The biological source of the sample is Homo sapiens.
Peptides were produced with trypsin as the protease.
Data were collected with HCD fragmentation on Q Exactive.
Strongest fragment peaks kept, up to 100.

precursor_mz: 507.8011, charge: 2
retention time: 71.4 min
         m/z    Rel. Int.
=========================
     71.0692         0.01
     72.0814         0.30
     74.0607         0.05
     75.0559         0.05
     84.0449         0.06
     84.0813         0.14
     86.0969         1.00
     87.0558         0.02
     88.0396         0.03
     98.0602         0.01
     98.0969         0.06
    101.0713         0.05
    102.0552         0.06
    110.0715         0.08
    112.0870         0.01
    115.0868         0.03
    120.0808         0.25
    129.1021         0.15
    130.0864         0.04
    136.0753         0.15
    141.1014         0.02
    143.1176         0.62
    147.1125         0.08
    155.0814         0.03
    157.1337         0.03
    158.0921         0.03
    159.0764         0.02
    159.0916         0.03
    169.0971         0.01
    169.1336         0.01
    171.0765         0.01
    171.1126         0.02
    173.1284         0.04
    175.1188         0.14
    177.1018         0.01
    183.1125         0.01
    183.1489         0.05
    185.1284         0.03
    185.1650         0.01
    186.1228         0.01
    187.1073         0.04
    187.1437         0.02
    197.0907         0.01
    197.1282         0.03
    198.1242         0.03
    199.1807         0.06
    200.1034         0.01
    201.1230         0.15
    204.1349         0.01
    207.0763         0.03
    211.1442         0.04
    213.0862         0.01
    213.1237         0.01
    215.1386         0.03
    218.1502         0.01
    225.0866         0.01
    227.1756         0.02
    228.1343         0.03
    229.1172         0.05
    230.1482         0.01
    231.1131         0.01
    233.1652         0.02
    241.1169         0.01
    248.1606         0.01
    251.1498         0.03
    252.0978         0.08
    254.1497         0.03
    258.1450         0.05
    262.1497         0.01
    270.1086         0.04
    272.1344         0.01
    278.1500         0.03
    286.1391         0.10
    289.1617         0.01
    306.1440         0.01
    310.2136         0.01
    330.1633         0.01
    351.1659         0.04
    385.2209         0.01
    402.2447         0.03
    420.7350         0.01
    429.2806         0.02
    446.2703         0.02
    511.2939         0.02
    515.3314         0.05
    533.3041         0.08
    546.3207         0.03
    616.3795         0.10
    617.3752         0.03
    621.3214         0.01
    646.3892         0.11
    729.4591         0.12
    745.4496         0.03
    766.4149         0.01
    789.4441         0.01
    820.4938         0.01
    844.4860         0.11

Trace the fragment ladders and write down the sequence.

With m/z 507.8011 and charge 2+, the precursor has a neutral mass of 1013.588 Da.

The y series is read from the C-terminus and starts from water plus a proton (19.018):
y1 175.1188: +156.1010 = R
y2 289.1617: +114.0429 = N
y3 402.2447: +113.0830 = L/I
y4 515.3314: +113.0867 = L/I
y5 616.3795: +101.0481 = T
y6 729.4591: +113.0796 = L/I
y7 844.4860: +115.0269 = D
The last y ion falls 170.11 short of MH+, which corresponds to L/I with the terminal +57.02

b series (read from the N-terminus; start 1.007, a proton):
b1 171.1126: +170.1053 = L/I with the terminal +57.02
b2 286.1391: +115.0265 = D

Record: peptide [+57.0215]-IDLTLLNR, matched; mass 1013.587 Da, calculated. The ladders do not distinguish L from I.

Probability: 90%
Matched peaks:
86.0969 → Imm-L/I
143.1176 → a_1
201.1230 → int(DL-CO)
175.1188 → y_1
729.4591 → y_6
844.4860 → y_7
616.3795 → y_5
286.1391 → b_2
199.1807 → int(LL-CO)
229.1172 → int(DL)
258.1450 → a_2
74.0607 → Imm-T
515.3314 → y_4
88.0396 → Imm-D
228.1343 → int(LN)
402.2447 → y_3
158.0921 → y_1-NH3
215.1386 → int(LT)
197.1282 → int(LT-H2O)
171.1126 → b_1
187.1437 → int(LT-CO)
87.0558 → Imm-N
227.1756 → int(LL)
272.1344 → y_2-NH3
330.1633 → int(DLT)
112.0870 → Imm-R-NH3
385.2209 → y_3-NH3
289.1617 → y_2